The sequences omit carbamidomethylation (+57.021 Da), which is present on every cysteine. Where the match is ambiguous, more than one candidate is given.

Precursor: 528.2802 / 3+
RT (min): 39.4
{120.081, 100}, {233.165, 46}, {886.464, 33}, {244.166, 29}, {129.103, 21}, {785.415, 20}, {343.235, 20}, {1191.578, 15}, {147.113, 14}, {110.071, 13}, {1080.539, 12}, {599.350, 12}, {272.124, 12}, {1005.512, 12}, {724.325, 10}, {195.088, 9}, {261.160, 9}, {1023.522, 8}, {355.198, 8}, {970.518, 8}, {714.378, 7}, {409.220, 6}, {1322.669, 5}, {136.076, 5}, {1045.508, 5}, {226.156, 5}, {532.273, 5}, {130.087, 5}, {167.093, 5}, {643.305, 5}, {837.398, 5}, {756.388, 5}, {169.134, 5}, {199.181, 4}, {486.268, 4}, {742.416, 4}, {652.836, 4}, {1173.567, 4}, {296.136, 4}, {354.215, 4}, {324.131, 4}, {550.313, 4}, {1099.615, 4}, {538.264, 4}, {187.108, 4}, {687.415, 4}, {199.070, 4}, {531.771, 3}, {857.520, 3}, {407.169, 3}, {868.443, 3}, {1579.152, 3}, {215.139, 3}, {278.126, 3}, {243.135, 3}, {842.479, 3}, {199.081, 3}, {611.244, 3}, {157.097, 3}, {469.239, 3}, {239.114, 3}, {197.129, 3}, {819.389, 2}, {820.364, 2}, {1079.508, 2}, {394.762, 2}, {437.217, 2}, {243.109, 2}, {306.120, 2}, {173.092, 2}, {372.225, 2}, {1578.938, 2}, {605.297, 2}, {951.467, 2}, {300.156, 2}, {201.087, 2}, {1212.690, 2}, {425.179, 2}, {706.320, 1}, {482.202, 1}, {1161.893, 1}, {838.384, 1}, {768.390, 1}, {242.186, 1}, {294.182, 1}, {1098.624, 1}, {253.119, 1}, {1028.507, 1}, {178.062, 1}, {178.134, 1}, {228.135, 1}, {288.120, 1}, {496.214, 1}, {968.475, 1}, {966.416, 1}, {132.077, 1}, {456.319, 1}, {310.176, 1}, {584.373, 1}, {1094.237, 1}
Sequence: FLIEGHTADINQPK (confident)
Molecular formula: C71H111N19O22; Calculated monoisotopic mass: 1581.8151 Da; Mass error: +2.3 ppm; Matched intensity: 70%; Bonds covered: 12 of 13; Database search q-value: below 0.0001
Labelled peaks: 147.11 (y1); 244.17 (y2); 372.23 (y3); 486.27 (y4); 599.35 (y5); 714.38 (y6); 785.42 (y7); 886.46 (y8); 1023.52 (y9); 1080.54 (y10); 605.30 (y11(2+)); 1322.67 (y12); 261.16 (b2); 129.10 (y1-18); 130.09 (y1-17); 226.16 (y2-18); 354.22 (y3-18); 355.20 (y3-17); 469.24 (y4-17); 768.39 (y7-17); 1005.51 (y9-18); 531.77 (y10-18(2+)); 1191.58 (y11-18); 652.84 (y12-18(2+)); 233.17 (a2); 167.09 (GH-28 internal); 173.09 (TA internal); 195.09 (GH internal); 215.14 (IE-28 internal); 228.14 (IN internal); 239.11 (HT internal); 243.11 (NQ internal); 243.14 (IE internal); 278.13 (GHT-18 internal); 288.12 (TAD internal); 296.14 (GHT internal); 300.16 (IEG internal); 306.12 (EGH-18 internal); 324.13 (EGH internal); 425.18 (EGHT internal); 437.22 (IEGH internal); 110.07 (H immonium); 120.08 (F immonium)

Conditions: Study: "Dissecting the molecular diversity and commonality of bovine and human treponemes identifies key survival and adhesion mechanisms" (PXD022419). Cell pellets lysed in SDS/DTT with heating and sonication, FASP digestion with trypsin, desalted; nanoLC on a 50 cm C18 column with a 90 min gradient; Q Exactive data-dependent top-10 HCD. Conditions of this sample: organism: Treponema phagedenis; material: cell pellet. Digestion enzyme: trypsin. Mass spectrometer used: Q Exactive.